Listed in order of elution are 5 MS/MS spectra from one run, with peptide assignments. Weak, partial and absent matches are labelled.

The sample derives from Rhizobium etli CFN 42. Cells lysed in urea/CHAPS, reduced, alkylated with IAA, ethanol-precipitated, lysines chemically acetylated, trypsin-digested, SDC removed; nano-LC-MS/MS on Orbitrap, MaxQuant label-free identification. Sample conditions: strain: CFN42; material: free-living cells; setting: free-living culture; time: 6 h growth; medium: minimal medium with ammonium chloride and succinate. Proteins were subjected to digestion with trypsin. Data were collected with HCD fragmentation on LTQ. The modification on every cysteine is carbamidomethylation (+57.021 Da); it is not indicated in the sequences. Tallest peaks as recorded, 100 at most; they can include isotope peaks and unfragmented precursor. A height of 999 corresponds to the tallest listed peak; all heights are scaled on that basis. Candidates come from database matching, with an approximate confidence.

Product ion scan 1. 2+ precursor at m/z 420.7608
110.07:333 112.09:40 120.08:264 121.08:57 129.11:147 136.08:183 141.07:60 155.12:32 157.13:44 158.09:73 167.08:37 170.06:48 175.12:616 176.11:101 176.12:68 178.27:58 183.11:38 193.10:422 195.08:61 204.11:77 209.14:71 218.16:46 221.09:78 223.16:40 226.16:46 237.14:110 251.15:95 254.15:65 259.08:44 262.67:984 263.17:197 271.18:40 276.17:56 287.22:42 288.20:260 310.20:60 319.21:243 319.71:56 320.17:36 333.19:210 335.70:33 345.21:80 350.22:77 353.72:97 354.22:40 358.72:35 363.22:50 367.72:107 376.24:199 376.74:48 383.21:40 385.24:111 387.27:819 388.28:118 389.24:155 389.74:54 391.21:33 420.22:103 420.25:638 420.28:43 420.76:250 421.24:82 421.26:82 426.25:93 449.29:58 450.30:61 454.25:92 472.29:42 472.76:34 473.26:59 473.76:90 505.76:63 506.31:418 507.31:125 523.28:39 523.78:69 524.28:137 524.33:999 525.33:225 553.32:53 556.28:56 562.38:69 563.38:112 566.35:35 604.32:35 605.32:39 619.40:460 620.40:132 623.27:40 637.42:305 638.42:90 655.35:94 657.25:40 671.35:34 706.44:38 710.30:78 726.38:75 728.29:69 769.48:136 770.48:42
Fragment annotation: none
First choice: none found

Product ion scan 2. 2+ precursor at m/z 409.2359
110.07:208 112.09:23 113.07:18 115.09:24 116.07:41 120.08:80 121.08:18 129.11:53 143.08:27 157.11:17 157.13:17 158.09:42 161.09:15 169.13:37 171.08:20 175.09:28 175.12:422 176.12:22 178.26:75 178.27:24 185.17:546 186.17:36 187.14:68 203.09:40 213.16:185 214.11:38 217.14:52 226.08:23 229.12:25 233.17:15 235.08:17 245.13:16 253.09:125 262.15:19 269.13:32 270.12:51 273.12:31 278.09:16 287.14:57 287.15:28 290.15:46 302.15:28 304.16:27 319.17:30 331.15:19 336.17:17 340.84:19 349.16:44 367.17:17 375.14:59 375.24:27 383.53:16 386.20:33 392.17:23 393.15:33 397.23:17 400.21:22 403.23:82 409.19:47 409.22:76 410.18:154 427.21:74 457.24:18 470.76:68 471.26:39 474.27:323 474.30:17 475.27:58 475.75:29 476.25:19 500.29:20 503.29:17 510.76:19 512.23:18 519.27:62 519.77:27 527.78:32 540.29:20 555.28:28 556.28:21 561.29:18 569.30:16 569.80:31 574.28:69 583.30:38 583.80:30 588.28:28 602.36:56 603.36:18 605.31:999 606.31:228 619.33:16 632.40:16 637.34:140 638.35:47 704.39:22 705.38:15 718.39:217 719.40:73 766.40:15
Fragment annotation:
* 175.12 = y(1)+
* 304.16 = y(2)+
* 403.23 = y(3)+
* 474.27 = y(4)+
* 605.31 = y(5)+
* 718.39 = y(6)+
* 213.16 = b(2)+
* 157.11 = y(1)-H2O+
* 158.09 = y(1)-NH3+
* 287.14 = y(2)-NH3+
* 386.20 = y(3)-NH3+
* 457.24 = y(4)-NH3+
* 588.28 = y(5)-NH3+
* 397.23 = b(4)-H2O+
* 185.17 = a(2)+
* 175.09 = MA-CO internal
* 203.09 = MA internal
* 217.14 = LM-CO internal
* 229.12 = VE internal
* 245.13 = LM internal
* 302.15 = MAV internal
* 112.09 = imm(R-NH3)
* 176.12 = y(1)+ 13C
* 186.17 = a(2)+ 13C
* 475.27 = y(4)+ 13C
* 606.31 = y(5)+ 13C
* 719.40 = y(6)+ 13C
First choice: VLMAVER
How sure: 0.98

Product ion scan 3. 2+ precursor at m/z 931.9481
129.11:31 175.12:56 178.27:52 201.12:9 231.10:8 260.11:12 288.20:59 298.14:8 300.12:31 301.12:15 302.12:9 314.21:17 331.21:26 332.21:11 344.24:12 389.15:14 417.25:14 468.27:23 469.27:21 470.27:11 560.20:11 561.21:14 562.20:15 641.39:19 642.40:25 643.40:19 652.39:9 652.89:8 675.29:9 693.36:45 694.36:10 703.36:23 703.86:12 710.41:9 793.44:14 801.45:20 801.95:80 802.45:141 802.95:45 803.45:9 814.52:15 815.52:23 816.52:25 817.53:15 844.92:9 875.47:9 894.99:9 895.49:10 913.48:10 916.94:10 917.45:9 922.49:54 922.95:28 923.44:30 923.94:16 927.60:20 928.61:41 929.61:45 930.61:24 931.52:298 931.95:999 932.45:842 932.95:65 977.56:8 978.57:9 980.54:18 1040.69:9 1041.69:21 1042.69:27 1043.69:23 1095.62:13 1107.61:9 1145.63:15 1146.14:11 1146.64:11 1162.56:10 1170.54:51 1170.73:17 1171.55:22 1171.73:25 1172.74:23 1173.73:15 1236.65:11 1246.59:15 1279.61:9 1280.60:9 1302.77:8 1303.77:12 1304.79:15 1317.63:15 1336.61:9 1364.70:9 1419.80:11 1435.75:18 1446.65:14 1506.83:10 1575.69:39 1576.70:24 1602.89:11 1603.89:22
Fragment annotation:
* 175.12 = y(1)+
* 288.20 = y(2)+
* 417.25 = y(3)+
* 693.36 = y(5)+
* 703.36 = y(12)++
* 844.92 = y(15)++
* 1170.54 = b(12)+
* 1446.65 = b(14)+
* 1575.69 = b(15)+
* 1317.63 = y(11)-NH3+
* 923.44 = parent-NH3++
* 931.95 = parent++
* 298.14 = PEA internal
* 694.36 = y(5)+ 13C
* 703.86 = y(12)++ 13C
* 923.94 = parent-NH3++ 13C
* 932.45 = parent++ 13C
* 932.95 = parent++ 13C2
* 1171.55 = b(12)+ 13C
* 1576.70 = b(15)+ 13C
First choice: SSGPEAAGLREDFEELR
How sure: 0.90

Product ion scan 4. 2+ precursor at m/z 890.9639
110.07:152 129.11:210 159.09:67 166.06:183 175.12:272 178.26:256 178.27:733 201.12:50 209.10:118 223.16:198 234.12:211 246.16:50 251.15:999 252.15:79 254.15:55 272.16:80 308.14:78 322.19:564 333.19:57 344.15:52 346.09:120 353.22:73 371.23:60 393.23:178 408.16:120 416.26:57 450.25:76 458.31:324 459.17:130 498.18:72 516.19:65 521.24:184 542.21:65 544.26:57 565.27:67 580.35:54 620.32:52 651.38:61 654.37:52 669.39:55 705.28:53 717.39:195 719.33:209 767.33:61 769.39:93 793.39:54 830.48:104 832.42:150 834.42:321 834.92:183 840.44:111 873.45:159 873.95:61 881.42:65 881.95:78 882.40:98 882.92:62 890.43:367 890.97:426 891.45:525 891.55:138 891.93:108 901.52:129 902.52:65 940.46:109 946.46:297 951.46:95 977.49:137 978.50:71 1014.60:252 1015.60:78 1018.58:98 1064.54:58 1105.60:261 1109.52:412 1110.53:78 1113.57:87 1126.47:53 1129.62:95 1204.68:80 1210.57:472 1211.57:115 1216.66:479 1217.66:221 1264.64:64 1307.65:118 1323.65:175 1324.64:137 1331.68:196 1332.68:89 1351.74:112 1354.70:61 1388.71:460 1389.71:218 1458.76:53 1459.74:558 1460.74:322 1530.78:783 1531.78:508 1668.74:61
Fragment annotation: none
First choice: not identified

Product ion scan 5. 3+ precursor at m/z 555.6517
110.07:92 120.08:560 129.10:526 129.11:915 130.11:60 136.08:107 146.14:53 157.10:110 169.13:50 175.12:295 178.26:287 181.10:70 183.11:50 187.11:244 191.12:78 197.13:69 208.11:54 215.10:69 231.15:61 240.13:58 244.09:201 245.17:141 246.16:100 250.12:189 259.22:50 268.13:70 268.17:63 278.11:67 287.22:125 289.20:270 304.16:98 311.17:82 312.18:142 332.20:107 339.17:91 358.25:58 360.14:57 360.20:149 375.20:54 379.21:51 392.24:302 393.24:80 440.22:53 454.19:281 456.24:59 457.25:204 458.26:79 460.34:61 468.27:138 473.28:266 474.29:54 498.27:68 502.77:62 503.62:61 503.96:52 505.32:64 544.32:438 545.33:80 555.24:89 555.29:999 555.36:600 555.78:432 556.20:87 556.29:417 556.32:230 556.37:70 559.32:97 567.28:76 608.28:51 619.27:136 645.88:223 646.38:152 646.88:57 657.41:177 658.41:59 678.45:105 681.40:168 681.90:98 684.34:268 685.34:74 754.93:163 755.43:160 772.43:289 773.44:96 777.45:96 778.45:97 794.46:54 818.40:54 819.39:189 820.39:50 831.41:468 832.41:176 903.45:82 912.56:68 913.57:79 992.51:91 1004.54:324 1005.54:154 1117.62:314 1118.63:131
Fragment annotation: none
First choice: unknown